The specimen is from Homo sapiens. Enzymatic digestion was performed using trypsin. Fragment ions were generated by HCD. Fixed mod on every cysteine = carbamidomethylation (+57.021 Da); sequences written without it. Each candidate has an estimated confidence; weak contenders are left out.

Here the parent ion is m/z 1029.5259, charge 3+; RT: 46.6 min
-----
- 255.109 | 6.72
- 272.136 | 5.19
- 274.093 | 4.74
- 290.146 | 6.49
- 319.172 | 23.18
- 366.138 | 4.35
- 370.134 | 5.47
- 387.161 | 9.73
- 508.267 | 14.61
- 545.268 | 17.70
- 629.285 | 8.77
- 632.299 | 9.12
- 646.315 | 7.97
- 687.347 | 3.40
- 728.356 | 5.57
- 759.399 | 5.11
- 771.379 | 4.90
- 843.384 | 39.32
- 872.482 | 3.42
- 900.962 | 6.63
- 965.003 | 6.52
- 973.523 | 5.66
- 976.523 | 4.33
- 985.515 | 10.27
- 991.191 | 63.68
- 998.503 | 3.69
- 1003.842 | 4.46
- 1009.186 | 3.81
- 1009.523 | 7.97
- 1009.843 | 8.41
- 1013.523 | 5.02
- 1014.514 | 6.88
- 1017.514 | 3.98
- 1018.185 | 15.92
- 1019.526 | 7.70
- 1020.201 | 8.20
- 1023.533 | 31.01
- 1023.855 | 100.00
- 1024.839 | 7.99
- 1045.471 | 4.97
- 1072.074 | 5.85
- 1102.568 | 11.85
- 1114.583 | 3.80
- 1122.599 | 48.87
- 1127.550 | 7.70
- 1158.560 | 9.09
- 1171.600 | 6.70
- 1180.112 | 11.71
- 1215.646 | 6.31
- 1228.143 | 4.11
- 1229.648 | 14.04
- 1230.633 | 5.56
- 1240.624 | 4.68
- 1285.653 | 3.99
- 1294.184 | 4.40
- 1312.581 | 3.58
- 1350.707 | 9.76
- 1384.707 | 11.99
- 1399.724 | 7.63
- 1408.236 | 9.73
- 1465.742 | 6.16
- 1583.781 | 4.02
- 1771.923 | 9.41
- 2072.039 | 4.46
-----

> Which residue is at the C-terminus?
The residue is arginine (R).

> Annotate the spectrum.
319.172 -> y3, 545.268 -> y5, 632.299 -> y6, 508.267 -> y9²⁺, 900.962 -> y16²⁺, 965.003 -> y17²⁺, 1072.074 -> y19²⁺, 1122.599 -> y20²⁺, 1180.112 -> y21²⁺, 1229.648 -> y22²⁺, 1350.707 -> y24²⁺, 991.191 -> y26³⁺, 272.136 -> b2, 387.161 -> b3, 629.285 -> b5, 728.356 -> b6, 843.384 -> b7, 1045.471 -> b9, 1158.560 -> b10, 687.347 -> b12²⁺, 2072.039 -> b18, 1228.143 -> b21²⁺, 1384.707 -> b24²⁺, 771.379 -> y7-NH3, 998.503 -> y9-NH3, 1127.550 -> y10-NH3, 1240.624 -> y11-NH3, 1583.781 -> y14-NH3, 1171.600 -> y21-NH3²⁺, 1285.653 -> y23-NH3²⁺, 255.109 -> b2-NH3, 370.134 -> b3-NH3, 1023.533 -> prec-H2O³⁺, 1023.855 -> prec-NH3³⁺

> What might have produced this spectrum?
{"DRDLEVDTTLKSLSQQIENIRSPEGSR": "99%"}